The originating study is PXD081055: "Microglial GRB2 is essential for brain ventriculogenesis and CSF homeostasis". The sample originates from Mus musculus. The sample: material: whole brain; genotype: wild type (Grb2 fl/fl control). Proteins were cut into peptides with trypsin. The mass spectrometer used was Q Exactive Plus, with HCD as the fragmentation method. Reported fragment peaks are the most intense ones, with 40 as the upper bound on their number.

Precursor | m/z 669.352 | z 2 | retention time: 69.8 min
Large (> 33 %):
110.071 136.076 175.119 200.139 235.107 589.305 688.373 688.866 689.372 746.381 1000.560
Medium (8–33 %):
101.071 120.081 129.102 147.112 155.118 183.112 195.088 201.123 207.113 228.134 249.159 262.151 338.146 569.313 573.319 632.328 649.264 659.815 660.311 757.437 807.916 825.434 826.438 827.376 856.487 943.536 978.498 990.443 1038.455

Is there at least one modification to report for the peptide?
None to report.

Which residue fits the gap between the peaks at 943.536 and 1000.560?
Delta = 57.024; match: glycine (G) (residue mass 57.021).

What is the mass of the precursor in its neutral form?
First m/z − 1.00728, then × 2: 1336.689 Da.

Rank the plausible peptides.
AEHGSVALPAVMR
Est. probability: 99%
Alternatives: n/a

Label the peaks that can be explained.
m/z 110.071: imm. H
m/z 175.119: y1
m/z 338.146: b3
m/z 569.313: y11++
m/z 573.319: y5
m/z 757.437: y7
m/z 943.536: y9
m/z 1000.560: y10

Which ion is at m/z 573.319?
m/z 573.319 is due to y5, that is, the last 5 residues (PAVMR), charge 1+.

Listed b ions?
b3.

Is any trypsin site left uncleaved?
No missed cleavages.

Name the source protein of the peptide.
Talin-2 (Tln2, Q71LX4), residues 446 to 458.